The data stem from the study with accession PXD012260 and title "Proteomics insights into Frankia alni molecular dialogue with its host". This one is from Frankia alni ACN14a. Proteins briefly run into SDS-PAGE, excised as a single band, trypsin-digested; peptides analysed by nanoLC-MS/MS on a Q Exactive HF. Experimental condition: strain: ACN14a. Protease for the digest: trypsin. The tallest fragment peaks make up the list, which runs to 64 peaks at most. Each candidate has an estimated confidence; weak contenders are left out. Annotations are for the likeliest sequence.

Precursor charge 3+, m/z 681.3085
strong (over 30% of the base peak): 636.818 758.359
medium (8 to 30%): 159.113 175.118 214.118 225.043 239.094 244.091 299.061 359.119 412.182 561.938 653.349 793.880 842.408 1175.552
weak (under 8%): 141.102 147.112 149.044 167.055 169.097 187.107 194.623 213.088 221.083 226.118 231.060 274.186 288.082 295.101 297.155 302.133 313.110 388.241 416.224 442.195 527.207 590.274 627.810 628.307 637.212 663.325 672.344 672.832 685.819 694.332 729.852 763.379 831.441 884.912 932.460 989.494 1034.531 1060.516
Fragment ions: 175.118: y1 +R | 388.241: y3 +RG | 194.623: y3(2+) | 831.441: y8 | 416.224: y8(2+) | 636.818: y13(2+) | 694.332: y14(2+) +D | 729.852: y15(2+) +A | 758.359: y16(2+) +G | 793.880: y17(2+) +A | 842.408: y18(2+) +P | 244.091: b3 +AGD | 359.119: b4 +D | 527.207: b6 +PA | 627.810: y13-H2O(2+) | 628.307: y13-NH3(2+) | 685.819: y14-NH3(2+) | 141.102: internal PA-CO | 169.097: internal PA | 213.088: internal DP | 226.118: internal PAG | 231.060: internal DD | 288.082: internal GDD | 297.155: internal PAGA | 412.182: internal PAGAD | 442.195: internal PAGTD
Proposed peptide: AGDDPAGADPAGTDLAGSDRGR (confidence 0.90)
PTMs: none | Molecular formula: C80H128N28O35 | Monoisotopic mass: 2040.9097 Da | Error: -2.9 ppm | Intensity explained: 64% | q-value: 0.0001 | From protein: Uncharacterized protein (FRAAL1241, Q0RRB8) | Measured neutral mass: 2040.904 Da
Looks chimeric with: SVDAGSQIEQEAK/2 at m/z 681.33, with 147.112: y1 | 187.107: b2 | 302.133: b3 | 932.460: y8 | 989.494: y9 | 1175.552: y11